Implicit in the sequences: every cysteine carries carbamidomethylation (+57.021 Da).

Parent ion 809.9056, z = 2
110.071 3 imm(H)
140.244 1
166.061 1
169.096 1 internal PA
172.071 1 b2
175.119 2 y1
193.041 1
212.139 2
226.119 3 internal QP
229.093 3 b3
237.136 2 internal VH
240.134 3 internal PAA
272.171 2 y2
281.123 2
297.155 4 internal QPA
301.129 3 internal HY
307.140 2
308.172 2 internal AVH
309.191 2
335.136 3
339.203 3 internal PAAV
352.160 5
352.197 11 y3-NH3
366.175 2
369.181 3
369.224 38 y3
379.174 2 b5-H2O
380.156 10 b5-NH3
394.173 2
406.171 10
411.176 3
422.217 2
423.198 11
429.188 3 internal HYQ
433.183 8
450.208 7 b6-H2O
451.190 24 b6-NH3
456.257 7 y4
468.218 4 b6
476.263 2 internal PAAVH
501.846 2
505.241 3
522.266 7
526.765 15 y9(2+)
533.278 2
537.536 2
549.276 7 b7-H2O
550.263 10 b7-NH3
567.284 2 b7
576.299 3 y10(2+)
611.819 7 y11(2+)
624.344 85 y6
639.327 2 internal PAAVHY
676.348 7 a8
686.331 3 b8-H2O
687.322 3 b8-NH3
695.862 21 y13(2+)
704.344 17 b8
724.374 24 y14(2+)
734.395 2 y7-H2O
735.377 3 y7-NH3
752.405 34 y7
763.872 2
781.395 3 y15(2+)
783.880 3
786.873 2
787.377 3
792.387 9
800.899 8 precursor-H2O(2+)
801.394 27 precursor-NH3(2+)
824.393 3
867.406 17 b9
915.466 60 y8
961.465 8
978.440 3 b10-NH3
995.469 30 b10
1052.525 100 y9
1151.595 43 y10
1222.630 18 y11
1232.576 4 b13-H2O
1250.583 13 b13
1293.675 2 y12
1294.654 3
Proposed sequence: GNGPAAVHYQPASPPR (0.99)
Chemical formula: C71H107N23O21; Monoisotopic mass: 1617.8012 Da; Explained intensity: 87%; Cleavages seen: 14 of 15; Protein: Protein N-terminal glutamine amidohydrolase (NTAQ1, Q96HA8); Species: Homo sapiens; Measured neutral mass: 1617.797 Da; Residues the ladder does not order: P11-A12

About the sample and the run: Sampled organism(s): Homo sapiens. MS2 fragmentation method: HCD.